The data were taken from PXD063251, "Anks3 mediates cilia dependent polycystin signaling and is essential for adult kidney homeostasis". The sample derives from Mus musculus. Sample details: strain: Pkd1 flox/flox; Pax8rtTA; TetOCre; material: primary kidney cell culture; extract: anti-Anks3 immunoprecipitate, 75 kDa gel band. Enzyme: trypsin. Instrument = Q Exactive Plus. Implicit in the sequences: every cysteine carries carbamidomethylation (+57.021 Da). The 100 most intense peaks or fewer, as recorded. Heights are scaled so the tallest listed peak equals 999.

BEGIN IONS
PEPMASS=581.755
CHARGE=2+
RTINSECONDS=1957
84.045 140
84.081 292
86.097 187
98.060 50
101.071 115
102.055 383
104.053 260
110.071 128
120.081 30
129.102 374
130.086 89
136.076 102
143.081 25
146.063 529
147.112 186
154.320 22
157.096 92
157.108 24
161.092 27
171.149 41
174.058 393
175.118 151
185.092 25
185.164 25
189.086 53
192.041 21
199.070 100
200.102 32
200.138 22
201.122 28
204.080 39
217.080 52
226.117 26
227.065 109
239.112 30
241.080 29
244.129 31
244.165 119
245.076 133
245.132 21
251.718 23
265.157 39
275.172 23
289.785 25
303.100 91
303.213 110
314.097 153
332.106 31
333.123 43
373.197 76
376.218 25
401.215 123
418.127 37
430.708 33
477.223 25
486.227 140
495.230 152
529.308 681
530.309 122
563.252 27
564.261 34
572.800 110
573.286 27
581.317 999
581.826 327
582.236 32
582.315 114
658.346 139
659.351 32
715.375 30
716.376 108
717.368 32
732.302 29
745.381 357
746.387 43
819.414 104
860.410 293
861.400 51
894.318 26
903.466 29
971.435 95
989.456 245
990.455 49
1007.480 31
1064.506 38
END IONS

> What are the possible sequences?
(ac)-MEDSEPERK
Conf.: 99%

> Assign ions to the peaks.
84.045 -> imm. E-18, 84.081 -> imm. K-17, 102.055 -> imm. E, 104.053 -> imm. M, 129.102 -> y1-18, 130.086 -> y1-17, 146.063 -> a1, 147.112 -> y1, 174.058 -> b1, 189.086 -> internal SE-28, 199.070 -> internal SE-18, 217.080 -> internal SE, 227.065 -> internal ED-18, 245.076 -> internal ED, 265.157 -> y4^2, 303.100 -> b2, 303.213 -> y2, 314.097 -> internal EDS-18, 332.106 -> internal EDS, 373.197 -> y6^2, 418.127 -> b3, 430.708 -> y7^2, 486.227 -> y8-18^2, 495.230 -> y8^2, 529.308 -> y4, 530.309 -> y4+i, 658.346 -> y5, 659.351 -> y5+i, 745.381 -> y6, 746.387 -> y6+i, 860.410 -> y7, 971.435 -> y8-18, 989.456 -> y8, 990.455 -> y8+i